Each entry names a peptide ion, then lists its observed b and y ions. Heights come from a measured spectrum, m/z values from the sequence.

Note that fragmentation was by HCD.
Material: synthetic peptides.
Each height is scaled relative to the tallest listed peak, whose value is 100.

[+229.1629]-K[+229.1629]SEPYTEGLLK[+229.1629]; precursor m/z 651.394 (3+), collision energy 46
294.218	10	b(1)++
337.734	23	b(2)++
376.276	100	y(1)
402.255	65	b(3)++
450.781	45	b(4)++
489.360	57	y(2)
532.313	24	b(5)++
582.837	11	b(6)++
587.428	24	b(1)
602.444	8	y(3)
647.358	20	b(7)++
659.465	36	y(4)
674.460	10	b(2)
675.869	16	b(8)++
788.508	11	y(5)
803.503	26	b(3)
889.556	15	y(6)
900.555	4	b(4)
1063.619	4	b(5)
1149.672	6	y(8)
1350.731	4	b(8)

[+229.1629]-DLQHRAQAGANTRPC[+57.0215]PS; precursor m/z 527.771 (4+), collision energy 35
203.103	55	y(2)
293.838	1	b(5)+++
345.197	9	b(1)
360.203	16	b(7)+++
363.133	2	y(3)
383.882	10	b(8)+++
402.890	20	b(9)+++
426.569	2	b(10)+++
440.254	5	b(5)++
458.281	3	b(2)
460.186	3	y(4)
464.583	2	b(11)+++
475.772	3	b(6)++
539.801	21	b(7)++
550.299	34	b(13)+++
575.320	9	b(8)++
582.650	10	b(14)+++
586.340	3	b(3)
603.831	53	b(9)++
616.287	5	y(5)
635.994	100	b(15)+++
639.349	23	b(10)++
696.371	10	b(11)++
717.335	9	y(6)
746.895	2	b(12)++
761.868	2	y(14)++
831.378	10	y(7)
902.415	2	y(8)
959.436	1	y(9)

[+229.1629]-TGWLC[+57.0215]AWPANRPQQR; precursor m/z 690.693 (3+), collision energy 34
175.119	100	y(1)
264.648	5	y(4)++
303.178	9	y(2)
331.218	29	b(1)
342.699	10	y(5)++
388.239	21	b(2)
399.720	9	y(6)++
483.765	43	y(8)++
528.289	86	y(4)
574.319	72	b(3)
576.805	19	y(9)++
612.323	22	y(10)++
684.390	9	y(5)
687.403	93	b(4)
692.339	28	y(11)++
748.881	22	y(12)++
771.896	26	b(11)++
820.422	5	b(12)++
841.920	10	y(13)++
847.433	55	b(5)
870.431	45	y(14)++
884.451	7	b(13)++
918.471	98	b(6)
948.480	40	b(14)++
966.523	28	y(8)
1104.550	19	b(7)

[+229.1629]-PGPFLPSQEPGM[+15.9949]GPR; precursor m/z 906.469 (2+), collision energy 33
175.119	11	y(1)
272.172	15	y(2)
327.223	6	b(1)
329.193	33	y(3)
384.244	94	b(2)
476.229	2	y(4)
481.297	4	b(3)
628.366	61	b(4)
630.303	48	y(6)
741.450	100	b(5)
759.345	2	y(7)
925.534	6	b(7)
974.436	1	y(9)
1053.593	9	b(8)
1071.489	21	y(10)
1182.636	41	b(9)
1184.573	2	y(11)
1336.710	2	b(11)
1428.694	2	y(13)
1485.715	1	y(14)

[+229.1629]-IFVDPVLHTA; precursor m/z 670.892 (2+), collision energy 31
191.103	3	y(2)
328.162	39	y(3)
343.254	11	b(1)
441.246	9	y(4)
490.323	6	b(2)
575.845	33	b(8)++
589.391	9	b(3)
626.369	26	b(9)++
637.367	23	y(6)
704.418	100	b(4)
801.471	7	b(5)
900.539	40	b(6)
998.531	1	y(9)
1013.623	56	b(7)

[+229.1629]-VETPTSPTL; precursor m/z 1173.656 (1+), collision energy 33
233.150	3	y(2)
329.239	25	b(1)
330.202	23	y(3)
417.234	9	y(4)
458.281	68	b(2)
559.329	100	b(3)
615.335	23	y(6)
656.382	3	b(4)
716.383	6	y(7)
757.429	34	b(5)
844.461	59	b(6)
845.425	2	y(8)
941.514	2	b(7)
1042.562	8	b(8)

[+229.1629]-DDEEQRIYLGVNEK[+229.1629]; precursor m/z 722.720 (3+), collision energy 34
345.197	29	b(1)
376.276	50	y(1)
460.224	71	b(2)
501.738	43	b(6)++
505.318	21	y(2)
558.280	7	b(7)++
589.267	29	b(3)
619.361	43	y(3)
639.812	14	b(8)++
696.354	14	b(9)++
718.309	71	b(4)
718.430	14	y(4)
724.925	100	y(10)++
774.399	7	b(11)++
775.451	64	y(5)
789.446	21	y(11)++
831.420	7	b(12)++
846.368	7	b(5)
853.967	43	y(12)++
888.535	21	y(6)
895.942	14	b(13)++
911.481	21	y(13)++
1051.599	14	y(7)
1164.683	7	y(8)

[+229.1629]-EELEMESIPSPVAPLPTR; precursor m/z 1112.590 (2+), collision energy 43
175.119	25	y(1)
276.167	2	y(2)
359.213	62	b(1)
373.219	23	y(3)
469.277	4	y(9)++
486.303	3	y(4)
488.255	100	b(2)
574.345	2	y(11)++
583.356	23	y(5)
601.339	43	b(3)
654.393	12	y(6)
730.382	78	b(4)
753.462	3	y(7)
850.515	15	y(8)
861.423	28	b(5)
937.547	4	y(9)
990.465	37	b(6)
1034.599	40	y(10)
1077.497	30	b(7)
1147.683	5	y(11)
1190.581	5	b(8)
1234.715	14	y(12)
1363.758	5	y(13)
1494.798	7	y(14)
1623.841	3	y(15)
1736.925	2	y(16)
1865.968	1	y(17)

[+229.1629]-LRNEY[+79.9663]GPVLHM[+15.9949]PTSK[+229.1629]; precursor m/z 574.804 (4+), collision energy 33
331.208	24	y(4)++
371.724	2	b(4)++
376.276	15	y(1)
404.725	14	y(5)++
463.308	17	y(2)
473.255	3	y(6)++
493.239	3	b(5)++
496.924	55	b(10)+++
521.750	7	b(6)++
545.935	58	b(11)+++
564.355	13	y(3)
619.810	42	b(8)++
661.408	100	y(4)
676.352	67	b(9)++
744.882	16	b(10)++
777.883	2	y(11)++
808.444	4	y(5)
818.399	2	b(11)++
1238.613	2	b(8)
1351.697	4	b(9)

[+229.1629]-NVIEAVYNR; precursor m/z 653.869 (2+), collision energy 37
175.119	74	y(1)
289.162	11	y(2)
344.213	74	b(1)
443.282	61	b(2)
452.225	13	y(3)
551.294	7	y(4)
556.366	39	b(3)
622.331	50	y(5)
685.408	80	b(4)
751.373	24	y(6)
756.445	100	b(5)
855.514	54	b(6)
864.457	37	y(7)
963.526	26	y(8)
1018.577	9	b(7)

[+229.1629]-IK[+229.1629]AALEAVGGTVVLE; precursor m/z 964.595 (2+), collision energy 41
148.060	2	y(1)
261.145	5	y(2)
343.254	3	b(1)
578.379	100	b(7)++
627.913	48	b(8)++
656.424	32	b(9)++
684.934	38	b(10)++
700.512	5	b(2)
735.458	16	b(11)++
771.549	5	b(3)
784.992	1	b(12)++
842.586	7	b(4)
955.670	6	b(5)
1084.713	13	b(6)
1155.750	11	b(7)
1254.819	4	b(8)
1311.840	2	b(9)
1368.861	2	b(10)
1469.909	1	b(11)

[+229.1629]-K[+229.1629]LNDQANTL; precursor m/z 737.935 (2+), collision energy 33
233.150	10	y(2)
347.193	2	y(3)
465.295	100	b(4)++
529.324	35	b(5)++
546.288	2	y(5)
564.843	46	b(6)++
587.428	6	b(1)
621.864	86	b(7)++
672.388	50	b(8)++
700.512	2	b(2)
814.555	2	b(3)
929.582	6	b(4)
1057.641	4	b(5)
1128.678	5	b(6)
1242.721	2	b(7)